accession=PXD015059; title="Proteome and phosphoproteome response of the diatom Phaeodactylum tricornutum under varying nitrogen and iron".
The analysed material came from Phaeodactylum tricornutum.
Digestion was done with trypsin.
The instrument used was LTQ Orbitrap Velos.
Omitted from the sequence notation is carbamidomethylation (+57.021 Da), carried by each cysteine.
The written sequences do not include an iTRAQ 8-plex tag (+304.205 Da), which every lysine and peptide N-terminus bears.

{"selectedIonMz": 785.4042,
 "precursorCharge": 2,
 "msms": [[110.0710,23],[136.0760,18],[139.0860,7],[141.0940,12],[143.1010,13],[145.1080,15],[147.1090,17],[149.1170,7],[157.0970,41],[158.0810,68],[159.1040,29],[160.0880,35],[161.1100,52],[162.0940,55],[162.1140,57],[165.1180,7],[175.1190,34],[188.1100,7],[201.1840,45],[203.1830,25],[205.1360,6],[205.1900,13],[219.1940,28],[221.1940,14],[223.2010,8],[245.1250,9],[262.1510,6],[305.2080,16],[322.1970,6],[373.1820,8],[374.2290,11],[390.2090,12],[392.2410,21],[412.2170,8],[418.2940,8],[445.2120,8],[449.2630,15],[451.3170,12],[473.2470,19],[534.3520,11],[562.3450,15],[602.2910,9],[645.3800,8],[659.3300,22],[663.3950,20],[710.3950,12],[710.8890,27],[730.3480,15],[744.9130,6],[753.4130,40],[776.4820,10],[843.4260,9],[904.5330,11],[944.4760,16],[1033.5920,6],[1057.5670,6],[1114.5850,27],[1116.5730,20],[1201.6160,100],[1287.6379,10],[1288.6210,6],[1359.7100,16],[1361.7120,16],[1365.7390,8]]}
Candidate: SGLTIQEM(ox)QSR (confidence 0.90)
Molecular formula: C57[13C]7H112N19[15N]O23S | Calculated mass: 1568.8135 Da | Bond coverage: 10 of 10 | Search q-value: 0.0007 | From protein: Uncharacterized protein (PTTT1_LOCUS7509, A0A8J9X1S8) | Position in protein: 193-203 | Organism: Phaeodactylum tricornutum | Order not fixed by the main ion series: none
Matched peaks: y1 175.12, y2-NH3 245.13, y2 262.15, y3-NH3 373.18, y3 390.21, b1 392.24, y7-H2O^2+ 445.21, b2 449.26, y4-CH4SO 473.25, a3 534.35, b3 562.35, y5-CH4SO 602.29, b4-H2O 645.38, b4 663.40, y6-CH4SO 730.35, precursor-CH4SO^2+ 753.41, b5 776.48, y7-CH4SO 843.43, b6 904.53, y8-CH4SO 944.48, b7 1033.59, y9-CH4SO 1057.57, y10-CH4SO 1114.59